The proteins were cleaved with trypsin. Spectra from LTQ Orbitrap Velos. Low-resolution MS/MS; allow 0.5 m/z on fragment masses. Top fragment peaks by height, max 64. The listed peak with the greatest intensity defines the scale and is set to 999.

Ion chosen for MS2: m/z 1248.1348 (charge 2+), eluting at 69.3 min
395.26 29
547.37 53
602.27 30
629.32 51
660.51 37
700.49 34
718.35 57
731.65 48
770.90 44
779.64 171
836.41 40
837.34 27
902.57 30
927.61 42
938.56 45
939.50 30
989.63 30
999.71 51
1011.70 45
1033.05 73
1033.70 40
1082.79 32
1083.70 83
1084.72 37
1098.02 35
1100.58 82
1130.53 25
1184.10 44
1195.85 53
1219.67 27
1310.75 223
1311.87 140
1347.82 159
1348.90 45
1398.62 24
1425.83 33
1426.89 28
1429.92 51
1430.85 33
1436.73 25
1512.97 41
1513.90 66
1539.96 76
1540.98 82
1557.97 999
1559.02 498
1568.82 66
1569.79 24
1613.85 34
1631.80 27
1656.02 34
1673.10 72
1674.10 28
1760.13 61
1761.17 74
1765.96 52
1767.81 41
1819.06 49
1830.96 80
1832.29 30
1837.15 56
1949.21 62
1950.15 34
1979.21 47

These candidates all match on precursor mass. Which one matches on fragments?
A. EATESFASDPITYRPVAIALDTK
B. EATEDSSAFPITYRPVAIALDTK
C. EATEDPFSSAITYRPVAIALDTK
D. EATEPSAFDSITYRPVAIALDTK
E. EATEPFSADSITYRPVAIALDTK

A, sequence EATESFASDPITYRPVAIALDTK. Totals of matched b and y ions: 19 for A, 15 for B, 12 for C, 11 for D and 11 for E.

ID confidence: 0.99
Annotation: 547.37 y5; 660.51 y6; 927.61 y9; 1083.70 y10; 1347.82 y12; 1557.97 y14; 779.64 y14(2+); 1673.10 y15; 1760.13 y16; 1830.96 y17; 989.63 y18(2+); 1033.05 y19(2+); 938.56 b9; 1568.82 b14; 1539.96 y14-H2O; 1540.98 y14-NH3; 1656.02 y15-NH3; 718.35 b7-H2O; 1130.53 b11-H2O; 1819.06 b17-NH3; 939.50 b9+i; 1084.72 y10+i; 1348.90 y12+i; 1559.02 y14+i; 1569.79 b14+i; 1674.10 y15+i; 1761.17 y16+i